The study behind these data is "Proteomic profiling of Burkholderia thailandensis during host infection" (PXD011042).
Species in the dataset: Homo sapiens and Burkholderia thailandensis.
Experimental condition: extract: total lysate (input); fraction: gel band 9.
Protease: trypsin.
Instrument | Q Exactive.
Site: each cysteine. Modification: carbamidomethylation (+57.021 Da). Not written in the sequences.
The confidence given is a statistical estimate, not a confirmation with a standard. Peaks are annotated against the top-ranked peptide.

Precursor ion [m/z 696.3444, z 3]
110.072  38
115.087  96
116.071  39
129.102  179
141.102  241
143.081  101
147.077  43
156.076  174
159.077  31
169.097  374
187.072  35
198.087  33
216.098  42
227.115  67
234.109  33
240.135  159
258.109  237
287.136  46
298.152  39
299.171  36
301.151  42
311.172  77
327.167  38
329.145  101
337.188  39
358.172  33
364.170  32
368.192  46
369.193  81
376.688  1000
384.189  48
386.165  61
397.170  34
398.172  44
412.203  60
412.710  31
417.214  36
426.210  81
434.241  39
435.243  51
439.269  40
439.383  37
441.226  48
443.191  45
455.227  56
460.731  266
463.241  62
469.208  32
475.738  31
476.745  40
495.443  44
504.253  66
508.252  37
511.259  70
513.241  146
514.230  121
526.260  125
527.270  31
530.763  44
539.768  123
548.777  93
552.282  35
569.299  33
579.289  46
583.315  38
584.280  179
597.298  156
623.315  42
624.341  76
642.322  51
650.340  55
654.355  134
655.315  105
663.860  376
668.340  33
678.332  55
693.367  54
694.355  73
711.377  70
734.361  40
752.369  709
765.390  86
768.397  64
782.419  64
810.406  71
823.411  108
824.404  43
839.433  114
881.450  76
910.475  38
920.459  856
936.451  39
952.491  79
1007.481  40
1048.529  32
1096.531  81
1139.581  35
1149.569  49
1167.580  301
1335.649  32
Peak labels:
156.08 → y1
227.12 → y2
298.15 → y3
369.19 → y4
426.21 → y5
513.24 → y6
584.28 → y7
655.32 → y8
752.37 → y9
376.69 → y9^2+
823.41 → y10
412.20 → y10^2+
920.46 → y11
460.73 → y11^2+
1048.53 → y13
143.08 → b2
258.11 → b3
329.15 → b4
386.17 → b5
443.19 → b6
514.23 → b7
642.32 → b8
810.41 → b10
881.45 → b11
441.23 → b11^2+
952.49 → b12
476.75 → b12^2+
1096.53 → b14
548.78 → b14^2+
1167.58 → b15
1335.65 → b17
668.34 → b17^2+
734.36 → y9-H2O
511.26 → b13-H2O^2+
539.77 → b14-H2O^2+
1149.57 → b15-H2O
115.09 → a2
301.15 → a4
358.17 → a5
782.42 → a10
1139.58 → a15
141.10 → internal-PA-CO
159.08 → internal-AS
169.10 → internal-PA
187.07 → internal-AD
198.09 → internal-ASG-H2O
216.10 → internal-ASG
240.14 → internal-PAA
287.14 → internal-AASG
311.17 → internal-PAAA
327.17 → internal-PAAS
337.19 → internal-APAP
384.19 → internal-PAASG
455.23 → internal-PAAASG
110.07 → imm. H
Candidate sequences:
1. AADAGGAKPAAASGAPAPAASGAAAH (0.90)
Formula: C87H139N29O31
Share of listed intensity explained: 72%
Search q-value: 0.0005
Species: Burkholderia thailandensis
Precursor neutral mass: 2086.011 Da
Order not shown by the fragments: P9-A10